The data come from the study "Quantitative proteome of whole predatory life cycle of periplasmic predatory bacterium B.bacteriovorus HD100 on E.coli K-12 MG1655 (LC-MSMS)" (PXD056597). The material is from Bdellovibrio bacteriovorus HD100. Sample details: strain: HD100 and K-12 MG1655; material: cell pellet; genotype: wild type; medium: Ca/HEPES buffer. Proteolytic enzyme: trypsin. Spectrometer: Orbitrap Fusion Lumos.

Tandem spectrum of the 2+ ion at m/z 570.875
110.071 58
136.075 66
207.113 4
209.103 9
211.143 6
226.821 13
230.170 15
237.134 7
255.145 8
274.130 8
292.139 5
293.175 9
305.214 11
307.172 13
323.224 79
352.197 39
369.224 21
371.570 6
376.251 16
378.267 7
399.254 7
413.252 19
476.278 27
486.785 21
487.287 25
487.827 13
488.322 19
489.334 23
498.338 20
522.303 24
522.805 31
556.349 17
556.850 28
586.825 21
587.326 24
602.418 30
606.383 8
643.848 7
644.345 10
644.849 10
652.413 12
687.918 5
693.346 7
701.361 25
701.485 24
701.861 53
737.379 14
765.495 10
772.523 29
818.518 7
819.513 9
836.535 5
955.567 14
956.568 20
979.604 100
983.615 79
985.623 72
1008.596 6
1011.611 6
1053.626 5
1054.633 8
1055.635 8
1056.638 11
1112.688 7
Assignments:
255.145: y2-NH3
305.214: intact tag
352.197: y3-NH3
369.224: y3
376.251: b1
489.334: b2
522.303: y5-NH3
602.418: b3
652.413: y6
701.485: b4
765.495: y7
772.523: b5
Rank 1: [TMTpro]-ALIVAPPR, high, 99%
Modified residues: a TMTpro tag on the N-terminus
Explained intensity: 19%
Cleavages seen: 5 of 7
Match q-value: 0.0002
Protein match: Transcription termination factor Rho (rho, Q6MRL2)
Location: 335-342
Protein's organism: Bdellovibrio bacteriovorus
Measured neutral mass: 1139.735 Da
Residues the ladder does not order: P6-R8